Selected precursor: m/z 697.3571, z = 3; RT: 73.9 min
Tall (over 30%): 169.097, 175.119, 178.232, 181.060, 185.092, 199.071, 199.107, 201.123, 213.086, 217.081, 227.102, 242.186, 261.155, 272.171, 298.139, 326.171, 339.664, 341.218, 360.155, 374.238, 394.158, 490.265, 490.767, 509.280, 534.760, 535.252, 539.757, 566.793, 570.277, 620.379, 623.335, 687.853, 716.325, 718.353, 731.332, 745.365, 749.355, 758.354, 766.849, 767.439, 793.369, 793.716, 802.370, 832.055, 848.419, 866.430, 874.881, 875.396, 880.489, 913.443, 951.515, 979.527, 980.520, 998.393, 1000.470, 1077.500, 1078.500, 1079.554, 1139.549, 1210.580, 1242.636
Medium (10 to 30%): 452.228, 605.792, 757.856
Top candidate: APEVSQHVYQAYETILKN (confidence 99%)
Modified residues: none | Calculated monoisotopic mass: 2089.0480 Da | Residues the ladder does not order: A1-P2, V4-H7, Y12-T14, K17-N18
Annotation: {"b2": 169.097, "y2": 261.155, "b3": 298.139, "internal-PEV": 326.171, "y3": 374.238, "internal-YET": 394.158, "b10²⁺": 570.277, "b11²⁺": 605.792, "b7": 749.355, "b14-H2O²⁺": 793.369, "b14²⁺": 802.370, "b8": 848.419, "y8": 951.515, "y9": 1079.554, "b10": 1139.549, "b11": 1210.580, "y10": 1242.636}

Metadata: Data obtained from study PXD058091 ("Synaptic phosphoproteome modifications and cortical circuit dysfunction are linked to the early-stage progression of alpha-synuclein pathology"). The sample analysed here came from Mus musculus. Digestion protease: trypsin. Instrument used: Orbitrap Fusion Lumos. Fragmentation used: HCD.